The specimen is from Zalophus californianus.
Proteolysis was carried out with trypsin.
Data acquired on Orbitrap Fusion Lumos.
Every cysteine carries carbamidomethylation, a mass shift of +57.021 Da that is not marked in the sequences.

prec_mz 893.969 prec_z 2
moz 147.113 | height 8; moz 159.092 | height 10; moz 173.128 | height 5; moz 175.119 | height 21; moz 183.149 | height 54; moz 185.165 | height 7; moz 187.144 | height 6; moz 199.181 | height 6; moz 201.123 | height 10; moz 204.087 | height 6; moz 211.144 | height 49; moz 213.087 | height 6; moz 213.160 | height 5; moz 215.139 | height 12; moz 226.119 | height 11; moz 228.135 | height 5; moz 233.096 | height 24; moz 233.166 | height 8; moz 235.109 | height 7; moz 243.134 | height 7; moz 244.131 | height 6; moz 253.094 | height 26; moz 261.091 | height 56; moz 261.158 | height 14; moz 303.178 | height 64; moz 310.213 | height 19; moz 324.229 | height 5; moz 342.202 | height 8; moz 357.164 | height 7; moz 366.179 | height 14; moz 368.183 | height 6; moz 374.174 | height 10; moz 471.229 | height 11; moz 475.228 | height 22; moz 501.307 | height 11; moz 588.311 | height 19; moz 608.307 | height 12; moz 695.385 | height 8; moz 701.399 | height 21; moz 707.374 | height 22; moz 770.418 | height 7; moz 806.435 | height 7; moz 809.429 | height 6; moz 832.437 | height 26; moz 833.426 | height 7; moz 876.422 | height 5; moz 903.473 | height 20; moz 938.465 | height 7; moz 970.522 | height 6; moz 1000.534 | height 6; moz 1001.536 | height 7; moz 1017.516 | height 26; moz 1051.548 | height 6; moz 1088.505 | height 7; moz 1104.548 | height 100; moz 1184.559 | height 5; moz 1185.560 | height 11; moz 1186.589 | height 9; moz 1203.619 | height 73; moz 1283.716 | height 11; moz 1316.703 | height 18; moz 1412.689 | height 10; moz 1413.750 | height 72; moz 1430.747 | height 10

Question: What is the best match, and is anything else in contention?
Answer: {"MELPIVSNAMLIGDQR": "near certain, 99%"}

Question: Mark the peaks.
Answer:
y1: 175.119
internal-LP-CO: 183.149
internal-IV-CO: 185.165
internal-LP: 211.144
internal-IV: 213.160
internal-EL-CO: 215.139
a2: 233.096
internal-EL: 243.134
b2: 261.091
y2: 303.178
internal-PIV: 310.213
internal-LPI: 324.229
b3: 374.174
b4: 471.229
y4: 475.228
y5: 588.311
y6: 701.399
y13++: 707.374
b7: 770.418
y7: 832.437
y8: 903.473
b9-NH3: 938.465
y9: 1017.516
y10: 1104.548
y11-NH3: 1186.589
y11: 1203.619
y12: 1316.703
y13: 1413.750